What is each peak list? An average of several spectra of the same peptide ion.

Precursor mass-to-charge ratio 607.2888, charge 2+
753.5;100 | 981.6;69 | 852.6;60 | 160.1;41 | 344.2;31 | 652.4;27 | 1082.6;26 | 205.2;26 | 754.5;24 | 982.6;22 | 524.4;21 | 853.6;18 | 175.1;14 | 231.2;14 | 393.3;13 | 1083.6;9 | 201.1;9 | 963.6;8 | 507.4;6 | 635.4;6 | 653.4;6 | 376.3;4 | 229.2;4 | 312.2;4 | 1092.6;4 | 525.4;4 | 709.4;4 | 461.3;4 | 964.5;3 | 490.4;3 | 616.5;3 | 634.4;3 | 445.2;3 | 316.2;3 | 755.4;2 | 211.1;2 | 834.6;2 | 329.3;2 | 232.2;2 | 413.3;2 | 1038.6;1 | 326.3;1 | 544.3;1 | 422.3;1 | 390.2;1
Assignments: 175.1: y1 +R, 393.3: y3 +FA, 524.4: y4 +M, 652.4: y5 +Q, 753.5: y6 +T, 852.6: y7 +V, 981.6: y8 +E, 1082.6: y9 +T, 461.3: b4, 229.2: y2-NH3, 376.3: y3-NH3, 507.4: y4-NH3, 634.4: y5-H2O, 635.4: y5-NH3, 834.6: y7-H2O, 963.6: y8-H2O, 344.2: b3-H2O, 544.3: b5-H2O, 205.2: a2, 525.4: y4 isotope, 653.4: y5 isotope, 754.5: y6 isotope, 853.6: y7 isotope, 982.6: y8 isotope, 1083.6: y9 isotope
Rank 1: MTEVTQMFAR
Probability correct: 99%
PTMs: none; Calculated mass: 1212.5631 Da; Bonds covered: 8 of 9; Stretches of unproven order: F8-A9

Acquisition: Sampled organism(s): Zea mays. Fragmentation technique: HCD. MS2 resolution: low (0.5 m/z tolerance).